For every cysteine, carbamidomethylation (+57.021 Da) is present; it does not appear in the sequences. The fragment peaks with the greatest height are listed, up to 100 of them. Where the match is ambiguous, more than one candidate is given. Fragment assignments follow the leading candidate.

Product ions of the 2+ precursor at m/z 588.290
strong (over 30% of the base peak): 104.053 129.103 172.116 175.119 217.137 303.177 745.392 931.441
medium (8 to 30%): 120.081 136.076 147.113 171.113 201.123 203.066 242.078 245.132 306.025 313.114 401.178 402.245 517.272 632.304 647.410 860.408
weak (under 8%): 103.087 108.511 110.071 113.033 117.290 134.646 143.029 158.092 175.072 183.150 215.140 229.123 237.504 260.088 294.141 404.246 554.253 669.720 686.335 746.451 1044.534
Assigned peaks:
217.137,a2
931.441,y8
175.119,y1
104.053,imm. M
745.392,y6
402.245,y3
245.132,b2
860.408,y7
517.272,y4
632.304,y5
1044.534,y9
158.092,y1-NH3
Likeliest peptide: MLADLDDLNR [0.99]
Mods: none
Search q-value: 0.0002
Organism: Homo sapiens
Precursor neutral mass: 1174.565 Da

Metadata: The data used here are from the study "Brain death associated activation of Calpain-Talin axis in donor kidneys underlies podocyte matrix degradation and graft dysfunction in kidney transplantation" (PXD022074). The specimen is from Homo sapiens. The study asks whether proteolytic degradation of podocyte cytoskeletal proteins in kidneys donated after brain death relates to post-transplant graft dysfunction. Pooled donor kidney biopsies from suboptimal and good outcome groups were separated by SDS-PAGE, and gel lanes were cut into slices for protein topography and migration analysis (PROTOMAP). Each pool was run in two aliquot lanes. Peptides were generated by digestion with trypsin. Instrument | Q Exactive HF.